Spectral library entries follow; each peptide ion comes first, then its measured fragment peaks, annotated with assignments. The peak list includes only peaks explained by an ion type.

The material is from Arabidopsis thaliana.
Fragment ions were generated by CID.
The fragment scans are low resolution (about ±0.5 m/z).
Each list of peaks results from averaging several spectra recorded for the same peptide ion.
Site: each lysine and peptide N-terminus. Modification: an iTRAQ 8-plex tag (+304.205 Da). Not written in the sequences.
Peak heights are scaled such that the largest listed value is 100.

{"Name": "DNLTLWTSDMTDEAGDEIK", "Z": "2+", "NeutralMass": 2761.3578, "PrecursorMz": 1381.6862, "peak_list": {"420.15": [25, "b1"], "451.31": [26, "y1"], "647.29": [22, "b3"], "693.44": [25, "y3"], "694.25": [11, "y3 iso1"], "730.37": [28, "b4-H2O"], "748.51": [20, "b4"], "843.51": [34, "b5-H2O"], "861.60": [35, "b5"], "865.37": [20, "y5"], "936.49": [31, "y6"], "937.59": [13, "y6 iso1"], "1047.65": [49, "b6"], "1065.42": [67, "y7"], "1066.59": [20, "y7 iso1"], "1130.70": [19, "b7-H2O"], "1131.83": [11, "b7-H2O iso1"], "1148.70": [14, "b7"], "1149.61": [10, "b7 iso1"], "1281.65": [19, "y9"], "1332.56": [11, "b9-H2O"], "1350.80": [84, "b9"], "1351.69": [47, "b9 iso1"], "1412.70": [59, "y10"], "1413.68": [14, "y10 iso1"], "1481.73": [12, "b10"], "1527.48": [14, "y11"], "1614.64": [28, "y12"], "1679.90": [14, "b12-H2O"], "1697.73": [100, "b12"], "1698.75": [36, "b12 iso1"], "1715.91": [36, "y13"], "1716.71": [20, "y13 iso1"], "1826.73": [22, "b13"], "1827.80": [17, "b13 iso1"], "1901.87": [36, "y14"], "1902.84": [22, "y14 iso1"], "1954.84": [11, "b15"]}}
P(correct): 0.99

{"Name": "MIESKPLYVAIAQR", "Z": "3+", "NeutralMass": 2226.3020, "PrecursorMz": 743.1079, "peak_list": {"436.44": [30, "b1"], "549.37": [23, "b2"], "550.35": [9, "b2 iso1"], "558.41": [23, "y5"], "599.50": [82, "b5^2"], "657.53": [19, "y6"], "678.48": [29, "b3"], "679.47": [12, "b3 iso1"], "704.67": [22, "b7^2"], "732.12": [13, "y10^2"], "775.44": [25, "y11^2"], "786.29": [23, "b8^2"], "820.50": [19, "y7"], "835.65": [15, "b9^2"], "871.23": [26, "b10^2"], "896.90": [40, "y13^2"], "1030.63": [100, "y9"], "1031.61": [80, "y9 iso1"]}}
P(correct): 0.99